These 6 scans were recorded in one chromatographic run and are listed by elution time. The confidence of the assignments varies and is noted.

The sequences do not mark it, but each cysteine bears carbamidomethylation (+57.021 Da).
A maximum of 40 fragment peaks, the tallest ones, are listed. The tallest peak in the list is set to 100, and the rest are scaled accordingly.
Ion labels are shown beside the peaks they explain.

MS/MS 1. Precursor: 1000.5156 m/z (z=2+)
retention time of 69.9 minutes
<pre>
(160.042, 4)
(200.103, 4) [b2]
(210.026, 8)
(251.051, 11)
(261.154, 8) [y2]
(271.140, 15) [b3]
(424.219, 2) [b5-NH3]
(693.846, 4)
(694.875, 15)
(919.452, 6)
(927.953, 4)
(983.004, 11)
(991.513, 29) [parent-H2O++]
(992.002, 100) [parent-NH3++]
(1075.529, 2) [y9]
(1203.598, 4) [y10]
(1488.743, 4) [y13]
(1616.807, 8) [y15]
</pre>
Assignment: QAALGAGLDKHTTCTTLNK
Match confidence: high, 90%
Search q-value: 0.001
Residues the ladder does not order: Q1-A2, G5-A6, G7-D9, H11-L17, N18-K19

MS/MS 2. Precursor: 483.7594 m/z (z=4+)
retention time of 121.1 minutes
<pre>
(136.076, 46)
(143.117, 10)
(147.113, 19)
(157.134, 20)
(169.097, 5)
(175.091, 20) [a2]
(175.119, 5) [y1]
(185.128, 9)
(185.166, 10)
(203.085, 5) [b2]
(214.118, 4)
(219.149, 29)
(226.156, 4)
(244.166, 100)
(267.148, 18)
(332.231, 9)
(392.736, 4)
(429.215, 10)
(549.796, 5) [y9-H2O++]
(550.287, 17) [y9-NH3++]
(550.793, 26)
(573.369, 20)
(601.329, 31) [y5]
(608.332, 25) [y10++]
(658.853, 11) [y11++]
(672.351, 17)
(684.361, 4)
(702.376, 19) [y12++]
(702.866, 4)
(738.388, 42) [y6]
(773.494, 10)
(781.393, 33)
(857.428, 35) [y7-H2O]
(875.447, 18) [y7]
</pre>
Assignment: MAVNLSTVQLHHSELPR
Match confidence: very high, 99%
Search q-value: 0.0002
Residues the ladder does not order: M1-A2, V3-L5, V8-L10, S13-P16

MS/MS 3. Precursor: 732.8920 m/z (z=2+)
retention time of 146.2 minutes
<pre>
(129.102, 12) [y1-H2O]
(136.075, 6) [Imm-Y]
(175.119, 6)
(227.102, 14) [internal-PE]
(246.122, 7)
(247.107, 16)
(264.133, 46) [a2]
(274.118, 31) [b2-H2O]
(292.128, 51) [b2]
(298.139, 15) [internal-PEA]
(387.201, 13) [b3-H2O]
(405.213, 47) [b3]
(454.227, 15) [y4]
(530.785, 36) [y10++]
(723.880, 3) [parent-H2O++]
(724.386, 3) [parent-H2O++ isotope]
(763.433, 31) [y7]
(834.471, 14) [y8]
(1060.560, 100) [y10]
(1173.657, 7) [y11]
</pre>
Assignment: QYLPEAPLVYGSK
Match confidence: low, 45%
Could also be: QYLPEAPIVYGSK [low, 45%]
I/L variants: identical fragment masses.

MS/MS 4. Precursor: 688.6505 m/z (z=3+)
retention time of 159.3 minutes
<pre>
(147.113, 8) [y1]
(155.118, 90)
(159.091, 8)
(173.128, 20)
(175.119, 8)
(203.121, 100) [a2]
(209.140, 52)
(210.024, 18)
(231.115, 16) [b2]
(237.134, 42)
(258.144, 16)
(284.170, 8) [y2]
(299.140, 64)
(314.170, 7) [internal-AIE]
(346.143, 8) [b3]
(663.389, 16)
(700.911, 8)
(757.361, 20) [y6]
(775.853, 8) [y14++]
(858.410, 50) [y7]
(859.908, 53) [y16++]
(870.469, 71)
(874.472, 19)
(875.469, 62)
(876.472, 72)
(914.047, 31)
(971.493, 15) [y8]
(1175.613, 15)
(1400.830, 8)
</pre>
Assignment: VMDPACGTGGFLTCAIEHK
Match confidence: high, 90%
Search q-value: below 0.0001
Residues the ladder does not order: V1-M2, P4-A5, C6-F11, C14-E17

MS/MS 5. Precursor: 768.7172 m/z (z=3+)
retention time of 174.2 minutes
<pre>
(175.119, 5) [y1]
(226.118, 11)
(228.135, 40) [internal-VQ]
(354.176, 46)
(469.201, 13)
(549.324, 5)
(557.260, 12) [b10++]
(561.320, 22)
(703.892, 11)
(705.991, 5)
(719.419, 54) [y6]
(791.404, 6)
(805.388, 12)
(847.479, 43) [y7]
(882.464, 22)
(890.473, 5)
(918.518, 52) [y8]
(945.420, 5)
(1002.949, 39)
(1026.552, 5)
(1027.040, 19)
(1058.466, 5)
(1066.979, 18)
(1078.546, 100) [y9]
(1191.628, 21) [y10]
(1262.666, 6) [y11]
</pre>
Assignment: QEGKQDEVQAICAQGINLFR
Match confidence: high, 90%
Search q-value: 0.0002
Residues the ladder does not order: Q1-Q9, G15-F19

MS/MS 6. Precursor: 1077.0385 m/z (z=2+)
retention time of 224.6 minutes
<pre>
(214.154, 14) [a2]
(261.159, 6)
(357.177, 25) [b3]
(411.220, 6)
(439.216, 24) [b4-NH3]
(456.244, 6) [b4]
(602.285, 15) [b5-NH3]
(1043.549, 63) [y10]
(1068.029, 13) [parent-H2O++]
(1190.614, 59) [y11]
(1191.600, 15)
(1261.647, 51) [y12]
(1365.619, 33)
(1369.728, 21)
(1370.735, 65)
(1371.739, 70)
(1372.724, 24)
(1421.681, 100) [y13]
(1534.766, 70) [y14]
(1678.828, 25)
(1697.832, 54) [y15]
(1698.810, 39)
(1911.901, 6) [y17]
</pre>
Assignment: QIDVYLCAFGEQAELAGLR
Match confidence: high, 90%
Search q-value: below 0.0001
Residues the ladder does not order: Q1-I2, G10-R19

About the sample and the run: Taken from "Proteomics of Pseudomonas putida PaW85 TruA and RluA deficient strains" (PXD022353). The sample was taken from Pseudomonas putida KT2440. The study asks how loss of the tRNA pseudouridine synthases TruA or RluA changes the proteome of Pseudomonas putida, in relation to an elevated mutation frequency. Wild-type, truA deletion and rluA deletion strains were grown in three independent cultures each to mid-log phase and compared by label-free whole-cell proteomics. Sample conditions: strain: PaW85 (KT2440 isogenic); material: whole cells; genotype: wild type; medium: M9 glucose + casamino acids; time: mid-log phase. Digestion of the proteins employed trypsin. Data acquired on LTQ Orbitrap XL.